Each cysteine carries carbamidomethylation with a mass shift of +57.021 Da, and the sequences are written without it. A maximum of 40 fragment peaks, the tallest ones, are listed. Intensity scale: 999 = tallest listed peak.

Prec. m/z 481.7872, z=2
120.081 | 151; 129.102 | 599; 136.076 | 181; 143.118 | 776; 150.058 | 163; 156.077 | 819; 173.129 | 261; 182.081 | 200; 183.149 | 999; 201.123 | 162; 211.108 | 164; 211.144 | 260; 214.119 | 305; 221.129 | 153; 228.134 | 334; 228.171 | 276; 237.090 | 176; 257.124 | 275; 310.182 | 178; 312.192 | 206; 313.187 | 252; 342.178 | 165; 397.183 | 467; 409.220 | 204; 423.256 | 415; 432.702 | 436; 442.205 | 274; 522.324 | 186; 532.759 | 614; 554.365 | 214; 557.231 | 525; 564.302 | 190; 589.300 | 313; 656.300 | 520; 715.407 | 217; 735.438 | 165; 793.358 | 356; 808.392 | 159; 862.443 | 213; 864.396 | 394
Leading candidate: VQNVVKLY
Estimated confidence: highly likely
Modifications: none; Calculated mass: 961.5597 Da; Precursor mass error: +0.2 ppm; Intensity explained: 14%; Cleavages seen: 5 of 7; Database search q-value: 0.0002; From protein: AP-3 complex subunit delta-1 (AP3D1, O14617); Protein positions: 523-530; Species: Homo sapiens
Fragment matches: y1 = 182.08, y3 = 423.26, y4 = 522.32, y6 = 735.44, b2 = 228.13, b3 = 342.18, b2-NH3 = 211.11, imm. Y = 136.08

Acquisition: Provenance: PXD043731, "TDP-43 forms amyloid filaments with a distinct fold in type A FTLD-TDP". Derived from Homo sapiens. Sarkosyl-insoluble, pronase-treated TDP-43 filaments dissolved in HFIP, reduced, alkylated, chymotrypsin-digested, STAGE-tip fractionated; nanoLC C18 (HSS T3) on Orbitrap Eclipse, DDA HCD MS2. Proteins were digested with chymotrypsin. Fragment spectra were generated by HCD and measured on Orbitrap Eclipse.